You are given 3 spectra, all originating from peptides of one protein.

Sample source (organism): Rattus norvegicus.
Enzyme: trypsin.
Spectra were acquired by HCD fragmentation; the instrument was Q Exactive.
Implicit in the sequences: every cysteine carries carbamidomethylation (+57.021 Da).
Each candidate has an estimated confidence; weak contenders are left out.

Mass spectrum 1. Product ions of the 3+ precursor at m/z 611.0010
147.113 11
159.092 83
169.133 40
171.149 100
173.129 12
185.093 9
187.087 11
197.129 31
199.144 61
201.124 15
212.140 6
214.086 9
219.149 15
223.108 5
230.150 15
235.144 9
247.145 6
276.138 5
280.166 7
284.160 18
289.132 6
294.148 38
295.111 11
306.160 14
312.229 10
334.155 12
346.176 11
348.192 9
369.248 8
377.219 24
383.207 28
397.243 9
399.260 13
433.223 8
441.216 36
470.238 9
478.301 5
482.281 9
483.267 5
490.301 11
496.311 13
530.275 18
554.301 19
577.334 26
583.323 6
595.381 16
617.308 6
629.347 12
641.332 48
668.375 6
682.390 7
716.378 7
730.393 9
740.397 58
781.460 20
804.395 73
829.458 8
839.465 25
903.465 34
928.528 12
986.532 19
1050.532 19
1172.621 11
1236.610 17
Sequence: VVLSPVWFVYSLFM[Oxidation]K
How sure: near certain, 99%
Fragment matches:
  147.113 y1
  159.092 imm. W
  169.133 int(PV-CO)
  171.149 a2
  173.129 int(LS-CO)
  185.093 int(SP)
  197.129 int(PV)
  199.144 b2
  201.124 int(LS)
  219.149 int(FV-CO)
  230.150 y2-CH4SO
  247.145 int(FV)
  276.138 y2-H2O
  284.160 int(SPV)
  294.148 y2
  295.111 int(FM[Oxidation])
  306.160 int(WF-CO)
  312.229 b3
  334.155 int(WF)
  348.192 int(SLF)
  377.219 y3-CH4SO
  383.207 int(PVW)
  397.243 int(VLSP)
  399.260 b4
  433.223 int(VWF)
  441.216 y3
  470.238 int(SPVW)
  478.301 b5-H2O
  490.301 y4-CH4SO
  496.311 b5
  530.275 int(PVWF)
  554.301 y4
  577.334 y5-CH4SO
  595.381 b6
  629.347 int(PVWFV)
  641.332 y5
  740.397 y6-CH4SO
  781.460 b7
  804.395 y6
  839.465 y7-CH4SO
  903.465 y7
  928.528 b8
  986.532 y8-CH4SO
  1050.532 y8
  1236.610 y9

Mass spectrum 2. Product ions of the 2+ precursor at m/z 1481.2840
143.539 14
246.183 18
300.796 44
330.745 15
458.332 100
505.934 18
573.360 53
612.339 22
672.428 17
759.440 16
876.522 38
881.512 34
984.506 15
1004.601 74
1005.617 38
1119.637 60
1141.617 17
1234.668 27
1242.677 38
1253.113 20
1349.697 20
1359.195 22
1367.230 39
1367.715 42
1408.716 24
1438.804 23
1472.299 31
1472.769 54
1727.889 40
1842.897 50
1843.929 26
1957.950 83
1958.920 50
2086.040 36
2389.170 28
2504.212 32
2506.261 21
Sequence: IDGNLVIRPYTPVSSDDDKGFVDLVVK
How sure: near certain, 99%
Fragment matches:
  246.183 y2
  458.332 y4
  573.360 y5
  612.339 b6
  672.428 y6
  876.522 y8
  881.512 b8
  1004.601 y9
  1119.637 y10
  1141.617 b10
  1234.668 y11
  1242.677 b11
  1349.697 y12
  1367.230 y25²⁺
  1438.804 b13
  1472.299 parent-H2O²⁺
  1472.769 parent-NH3²⁺
  1727.889 b16
  1842.897 b17
  1957.950 b18
  2086.040 b19
  2389.170 b22
  2504.212 b23

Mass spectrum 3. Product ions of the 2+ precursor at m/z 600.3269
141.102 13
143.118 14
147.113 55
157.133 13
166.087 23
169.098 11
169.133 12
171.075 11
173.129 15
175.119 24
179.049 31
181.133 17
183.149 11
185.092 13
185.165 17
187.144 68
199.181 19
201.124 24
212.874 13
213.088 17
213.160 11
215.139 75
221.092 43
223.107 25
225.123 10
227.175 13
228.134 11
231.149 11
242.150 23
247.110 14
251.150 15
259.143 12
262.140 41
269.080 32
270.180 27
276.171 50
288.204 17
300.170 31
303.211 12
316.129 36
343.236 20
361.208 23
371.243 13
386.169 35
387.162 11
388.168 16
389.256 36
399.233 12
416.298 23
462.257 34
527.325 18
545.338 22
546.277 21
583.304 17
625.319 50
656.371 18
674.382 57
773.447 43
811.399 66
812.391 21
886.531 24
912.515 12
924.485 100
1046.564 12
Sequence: FKLWYTVDK
How sure: near certain, 99%
Fragment matches:
  147.113 y1
  259.143 b2-NH3
  262.140 y2
  276.171 b2
  361.208 y3
  371.243 b3-H2O
  389.256 b3
  462.257 y4
  625.319 y5
  811.399 y6
  924.485 y7

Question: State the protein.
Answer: NADH-cytochrome b5 reductase 3 (Cyb5r3, P20070).

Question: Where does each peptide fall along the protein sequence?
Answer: VVLSPVWFVYSLFMK (11-25), IDGNLVIRPYTPVSSDDDKGFVDLVVK (85-111), FKLWYTVDK (233-241).

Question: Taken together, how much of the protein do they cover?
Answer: They cover 51 of 301 residues (17%).